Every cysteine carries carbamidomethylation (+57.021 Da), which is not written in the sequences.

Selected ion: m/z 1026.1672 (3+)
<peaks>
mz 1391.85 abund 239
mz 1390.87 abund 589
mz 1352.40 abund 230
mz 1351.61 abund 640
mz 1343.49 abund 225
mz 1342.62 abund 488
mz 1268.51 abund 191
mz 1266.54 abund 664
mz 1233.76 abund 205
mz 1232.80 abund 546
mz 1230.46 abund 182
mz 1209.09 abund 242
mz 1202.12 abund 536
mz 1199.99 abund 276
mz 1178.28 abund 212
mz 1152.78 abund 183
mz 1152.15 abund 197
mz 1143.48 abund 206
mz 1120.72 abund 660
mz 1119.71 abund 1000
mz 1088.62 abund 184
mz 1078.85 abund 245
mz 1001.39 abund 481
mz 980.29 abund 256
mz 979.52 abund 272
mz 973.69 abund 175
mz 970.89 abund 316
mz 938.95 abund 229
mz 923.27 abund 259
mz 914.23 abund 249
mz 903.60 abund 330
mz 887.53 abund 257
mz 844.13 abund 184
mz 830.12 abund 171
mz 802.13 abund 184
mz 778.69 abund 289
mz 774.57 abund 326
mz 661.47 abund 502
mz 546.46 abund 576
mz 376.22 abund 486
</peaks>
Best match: TQDKATDLQSIQDEISALTDEIDGISNR (probable, 90%)
Modified residues: none | Chemical formula: C126H210N36O53 | Precursor error: -1.5 ppm | Intensity explained: 72% | Protein: Flagellin (hag, P02968) | Position in protein: 102-129 | Taxon: Bacillus subtilis | Cleavage: one end was not made by the enzyme
Marked peaks: y3+ 376.22 | y5+ 546.46 | y6+ 661.47 | y7+ 774.57 | b14-H2O++ 778.69 | b15++ 844.13 | b16++ 887.53 | y8+ 903.60 | b17-H2O++ 914.23 | b17++ 923.27 | a9+ 973.69 | b18++ 979.52 | b20-H2O++ 1078.85 | b10+ 1088.62 | y10+ 1119.71 | y10+ M+1 1120.72 | b21-H2O++ 1143.48 | b21++ 1152.15 | b22-H2O++ 1199.99 | b22++ 1209.09 | y11+ 1232.80 | y11+ M+1 1233.76 | b23++ 1266.54 | b25++ 1351.61 | y13+ 1390.87 | y13+ M+1 1391.85

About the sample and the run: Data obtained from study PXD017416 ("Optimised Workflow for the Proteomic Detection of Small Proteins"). Source species: Bacillus subtilis subsp. subtilis str. 168. The sample: strain: 168 trp+; material: cells (intracellular proteins); extract: Arg-C digest; method: LTQ Orbitrap Elite, CID. Fragmentation method: CID. Expect fragment mass errors of up to 0.5 m/z.